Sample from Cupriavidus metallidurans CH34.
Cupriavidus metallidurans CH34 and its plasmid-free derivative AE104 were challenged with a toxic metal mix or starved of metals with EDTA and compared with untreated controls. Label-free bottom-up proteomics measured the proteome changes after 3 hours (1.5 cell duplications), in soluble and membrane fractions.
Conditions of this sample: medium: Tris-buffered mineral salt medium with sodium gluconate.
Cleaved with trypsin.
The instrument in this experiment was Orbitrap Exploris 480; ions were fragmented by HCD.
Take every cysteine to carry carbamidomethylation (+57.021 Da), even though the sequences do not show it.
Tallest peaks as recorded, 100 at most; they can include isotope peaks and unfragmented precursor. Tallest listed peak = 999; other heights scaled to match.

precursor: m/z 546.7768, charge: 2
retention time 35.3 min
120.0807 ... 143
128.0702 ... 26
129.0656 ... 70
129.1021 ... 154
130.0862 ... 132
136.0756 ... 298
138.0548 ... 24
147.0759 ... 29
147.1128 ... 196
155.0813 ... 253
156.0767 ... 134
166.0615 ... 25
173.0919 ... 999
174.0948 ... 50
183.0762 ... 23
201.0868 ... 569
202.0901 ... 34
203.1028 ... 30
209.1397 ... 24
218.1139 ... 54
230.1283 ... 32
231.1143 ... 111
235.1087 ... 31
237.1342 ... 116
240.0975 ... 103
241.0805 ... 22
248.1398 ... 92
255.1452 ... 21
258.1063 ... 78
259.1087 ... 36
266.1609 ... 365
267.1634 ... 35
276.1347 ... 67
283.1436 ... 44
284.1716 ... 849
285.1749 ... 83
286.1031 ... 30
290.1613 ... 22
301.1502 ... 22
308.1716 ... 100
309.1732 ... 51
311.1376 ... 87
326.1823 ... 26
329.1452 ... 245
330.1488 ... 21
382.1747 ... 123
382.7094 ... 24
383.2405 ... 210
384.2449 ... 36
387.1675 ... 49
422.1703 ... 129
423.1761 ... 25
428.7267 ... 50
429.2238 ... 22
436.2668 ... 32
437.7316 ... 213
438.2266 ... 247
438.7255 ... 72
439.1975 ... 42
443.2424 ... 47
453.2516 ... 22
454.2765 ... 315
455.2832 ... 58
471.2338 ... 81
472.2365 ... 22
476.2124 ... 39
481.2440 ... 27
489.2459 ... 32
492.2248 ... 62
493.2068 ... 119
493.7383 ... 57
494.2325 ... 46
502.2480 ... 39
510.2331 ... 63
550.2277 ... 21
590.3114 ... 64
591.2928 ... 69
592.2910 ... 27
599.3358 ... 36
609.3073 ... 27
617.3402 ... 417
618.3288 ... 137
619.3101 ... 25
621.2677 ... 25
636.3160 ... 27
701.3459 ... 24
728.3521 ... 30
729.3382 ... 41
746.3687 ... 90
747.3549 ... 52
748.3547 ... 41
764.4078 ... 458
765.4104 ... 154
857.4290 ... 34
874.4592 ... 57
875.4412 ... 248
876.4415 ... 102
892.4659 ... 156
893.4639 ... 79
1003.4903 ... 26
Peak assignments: y1 +K = 147.1128 | y2 +H = 284.1716 | y3 +V = 383.2405 | y4 +A = 454.2765 | y5 +Y = 617.3402 | y6 +F = 764.4078 | y6 2+ = 382.7094 | y7 +Q = 892.4659 | b2 +AE = 201.0868 | b3 +Q = 329.1452 | b4 +F = 476.2124 | y1-H2O = 129.1021 | y1-NH3 = 130.0862 | y2-H2O = 266.1609 | y4-H2O = 436.2668 | y7-NH3 = 875.4412 | y7-NH3 2+ = 438.2266 | y8-H2O = 1003.4903 | y8-H2O 2+ = 502.2480 | b2-H2O = 183.0762 | b3-H2O = 311.1376 | b5-H2O = 621.2677 | a2 = 173.0919 | a3 = 301.1502 | int VH-CO = 209.1397 | int YA = 235.1087 | int VH = 237.1342 | int EQ-H2O = 240.0975 | int QF-CO = 248.1398 | int EQ = 258.1063 | int QF = 276.1347 | int AVH = 308.1716 | int FYA = 382.1747 | int QFY = 439.1975 | int YAVH = 471.2338 | int FYAV = 481.2440 | int QFYA = 510.2331 | imm. F = 120.0807 | imm. Y = 136.0756 | a2 13C = 174.0948 | b2 13C = 202.0901 | y2-H2O 13C = 267.1634 | y2 13C = 285.1749 | b3 13C = 330.1488 | y3 13C = 384.2449 | y7-NH3 2+ 13C = 438.7255 | y4 13C = 455.2832 | int YAVH 13C = 472.2365 | y6 13C = 765.4104 | y7-NH3 13C = 876.4415 | y7 13C = 893.4639
Sequence: AEQFYAVHK
Chance of being right: 99%
Modifications: none
Bonds covered: 7 of 8
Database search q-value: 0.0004
Protein: Nucleoside diphosphate kinase (ndk, Q1LLI7)
Position in protein: 47-55
Species: Cupriavidus metallidurans
Neutral mass: 1091.539 Da
Peptide ends: one end was not made by the enzyme
Order taken from the database: A1-E2